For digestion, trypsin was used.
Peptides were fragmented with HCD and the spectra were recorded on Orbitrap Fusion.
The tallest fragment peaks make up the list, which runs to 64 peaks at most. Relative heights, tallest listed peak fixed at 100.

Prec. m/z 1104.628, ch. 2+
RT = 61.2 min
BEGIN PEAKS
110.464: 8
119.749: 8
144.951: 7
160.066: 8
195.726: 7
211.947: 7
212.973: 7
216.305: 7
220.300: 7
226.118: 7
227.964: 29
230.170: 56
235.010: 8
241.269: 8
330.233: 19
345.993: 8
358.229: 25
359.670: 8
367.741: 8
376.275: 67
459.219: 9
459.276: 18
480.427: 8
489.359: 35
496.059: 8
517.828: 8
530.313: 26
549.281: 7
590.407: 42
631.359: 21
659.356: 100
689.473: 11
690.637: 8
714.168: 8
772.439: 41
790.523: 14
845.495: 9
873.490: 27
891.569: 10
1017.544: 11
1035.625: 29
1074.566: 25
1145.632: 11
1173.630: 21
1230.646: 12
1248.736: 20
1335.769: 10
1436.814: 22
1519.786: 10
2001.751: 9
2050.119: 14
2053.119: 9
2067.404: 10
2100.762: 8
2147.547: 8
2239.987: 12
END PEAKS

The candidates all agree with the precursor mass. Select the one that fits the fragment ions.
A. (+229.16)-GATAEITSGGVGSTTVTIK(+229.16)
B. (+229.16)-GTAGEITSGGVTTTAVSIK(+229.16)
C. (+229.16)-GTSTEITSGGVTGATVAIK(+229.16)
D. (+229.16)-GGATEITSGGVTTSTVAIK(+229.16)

Candidate A. For the b and y ions, the match counts are 21 for A, 3 for B, 2 for C and 2 for D.

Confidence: 0.99
Peaks accounted for: y(1) at 376.275; y(2) at 489.359; y(3) at 590.407; y(4) at 689.473; y(5) at 790.523; y(6) at 891.569; y(8) at 1035.625; y(11) at 1248.736; y(12) at 1335.769; y(13) at 1436.814; b(2) at 358.229; b(3) at 459.276; b(4) at 530.313; b(5) at 659.356; b(6) at 772.439; b(7) at 873.490; b(9) at 1017.544; b(10) at 1074.566; b(11) at 1173.630; b(12) at 1230.646; b(15) at 1519.786; a(2) at 330.233; a(5) at 631.359; a(7) at 845.495; a(11) at 1145.632; tag ion at 230.170